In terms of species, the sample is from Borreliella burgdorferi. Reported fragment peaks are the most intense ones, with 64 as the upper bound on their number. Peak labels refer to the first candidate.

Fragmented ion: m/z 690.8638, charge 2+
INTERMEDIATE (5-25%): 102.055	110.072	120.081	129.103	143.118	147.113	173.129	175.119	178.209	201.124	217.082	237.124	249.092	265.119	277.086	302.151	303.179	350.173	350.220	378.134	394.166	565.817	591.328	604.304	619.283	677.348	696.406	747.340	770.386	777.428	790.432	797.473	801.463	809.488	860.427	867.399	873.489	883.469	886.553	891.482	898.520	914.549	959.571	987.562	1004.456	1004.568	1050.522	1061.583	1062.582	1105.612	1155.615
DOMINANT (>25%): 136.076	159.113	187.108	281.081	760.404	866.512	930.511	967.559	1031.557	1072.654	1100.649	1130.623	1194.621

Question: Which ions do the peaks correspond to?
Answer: 281.081 is y2 +M[+15.9949]D; 394.166 is y3 +I; 604.304 is y5 +PL; 760.404 is y6 +R; 873.489 is y7 +I; 930.511 is y8 +G; 1031.557 is y9 +T; 1194.621 is y10 +Y; 187.108 is b2 +SV; 350.173 is b3 +Y; 777.428 is b7; 987.562 is b9 +PL; 1100.649 is b10 +I; 217.082 is y2-CH4SO; 696.406 is y6-CH4SO; 809.488 is y7-CH4SO; 866.512 is y8-CH4SO; 967.559 is y9-CH4SO; 1130.623 is y10-CH4SO; 159.113 is a2; 959.571 is a9; 1072.654 is a10; 237.124 is int YT-CO; 265.119 is int YT; 136.076 is immonium Y

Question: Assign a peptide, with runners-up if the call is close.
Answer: SVYTGIRPLIM[+15.9949]D
Probability correct: 0.99

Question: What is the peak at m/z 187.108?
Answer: The m/z 187.108 peak is b2, meaning the first 2 residues (SV), charge 1+.